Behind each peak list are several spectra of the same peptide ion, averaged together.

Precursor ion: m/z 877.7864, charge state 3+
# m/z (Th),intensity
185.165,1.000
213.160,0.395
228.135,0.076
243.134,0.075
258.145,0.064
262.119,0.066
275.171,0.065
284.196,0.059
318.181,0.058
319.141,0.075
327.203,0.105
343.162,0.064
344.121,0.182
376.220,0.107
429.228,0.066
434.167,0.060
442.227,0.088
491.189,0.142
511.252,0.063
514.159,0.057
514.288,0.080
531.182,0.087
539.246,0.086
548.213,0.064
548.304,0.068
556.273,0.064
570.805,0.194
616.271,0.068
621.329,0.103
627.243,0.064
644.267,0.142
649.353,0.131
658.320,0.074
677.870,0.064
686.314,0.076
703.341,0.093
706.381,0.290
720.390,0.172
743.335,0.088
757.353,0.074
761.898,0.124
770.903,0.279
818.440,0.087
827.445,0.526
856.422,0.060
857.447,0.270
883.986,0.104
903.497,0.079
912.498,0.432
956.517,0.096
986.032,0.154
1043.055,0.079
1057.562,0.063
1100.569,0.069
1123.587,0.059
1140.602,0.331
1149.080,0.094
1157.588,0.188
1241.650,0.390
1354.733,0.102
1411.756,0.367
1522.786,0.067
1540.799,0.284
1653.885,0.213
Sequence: VINDNFGIIEGLM(cam)TTVHATTATQK (very likely); else VINDNFGIIE(cam)GLMTTVHATTATQK (long shot)
The doubt is over which residue is modified.
Theoretical neutral mass: 2630.3374 Da; Intensity explained: 46%; Species: Escherichia coli; Stretches of unproven order: V1-I2, G7-T14, T20-A21, Q23-K24
Ions assigned for the first candidate:
- 275.171: y2
- 376.220: y3
- 548.304: y5
- 649.353: y6
- 720.390: y7
- 857.447: y8
- 429.228: y8 2+
- 956.517: y9
- 1057.562: y10
- 213.160: b2
- 327.203: b3
- 442.227: b4
- 556.273: b5
- 703.341: b6
- 258.145: y2-NH3
- 1140.602: y11-H2O
- 570.805: y11-H2O 2+
- 539.246: b5-NH3
- 686.314: b6-NH3
- 743.335: b7-NH3
- 856.422: b8-NH3
- 185.165: a2
- 284.196: int GII
- 318.181: int FGI
- 319.141: int NFG
- 343.162: int IND
- 344.121: int NDN
- 434.167: int DNFG
- 491.189: int NDNF

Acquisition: Taxonomy: Escherichia coli. Fragmentation was done with HCD.